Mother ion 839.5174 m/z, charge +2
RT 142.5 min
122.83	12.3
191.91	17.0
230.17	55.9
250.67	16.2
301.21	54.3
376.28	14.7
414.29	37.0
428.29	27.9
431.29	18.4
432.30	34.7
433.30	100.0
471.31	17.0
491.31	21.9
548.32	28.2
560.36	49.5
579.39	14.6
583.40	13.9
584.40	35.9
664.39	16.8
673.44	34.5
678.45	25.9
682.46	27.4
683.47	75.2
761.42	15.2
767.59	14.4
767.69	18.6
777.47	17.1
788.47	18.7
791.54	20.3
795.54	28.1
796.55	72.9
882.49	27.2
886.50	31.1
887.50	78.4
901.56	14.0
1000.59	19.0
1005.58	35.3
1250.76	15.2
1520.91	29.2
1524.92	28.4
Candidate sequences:
1. (+229.16)-ALYSLIDLPSK(+229.16) (99%)
Modified residues: a TMT 6/10/11-plex tag on the N-terminus and a TMT 6/10/11-plex tag on K11
Elemental formula: C73[13C]8H134N14[15N]2O21
Theoretical neutral mass: 1677.0119 Da
Error: +5.0 ppm
Cleavages seen: 8 of 10
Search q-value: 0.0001
Precursor neutral mass: 1677.020 Da
Residues whose order the peaks leave open: Y3-S4, P9-S10
Peak labels: tag ion = 230.17 | b1 = 301.21 | y3 = 560.36 | b2 = 414.29 | b7 = 1005.58 | y4 = 673.44 | y5 = 788.47 | b5 = 777.47 | b4 = 664.39 | y1 = 376.28 | y6 = 901.56

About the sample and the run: The sample was obtained from Lacticaseibacillus rhamnosus. Vesicles lysed in 8 M urea, reduced with DTT, alkylated with iodoacetamide, trypsin digested, C18 desalted, TMT 6-plex labelled and pooled; nano-LC on PepMap C18 50 cm, 180 min gradient, Orbitrap Exploris 480. Sample conditions: strain: BS-Pro-8 (KCTC 15876BP); material: bacterial vesicles (extracellular vesicles and cell-derived vesicles, pooled); method: TMT 6-plex, nano-LC C18, Orbitrap Exploris 480; tmt channels: extracellular vesicles and cell-derived vesicles. Enzyme: trypsin. Fragmentation method: HCD.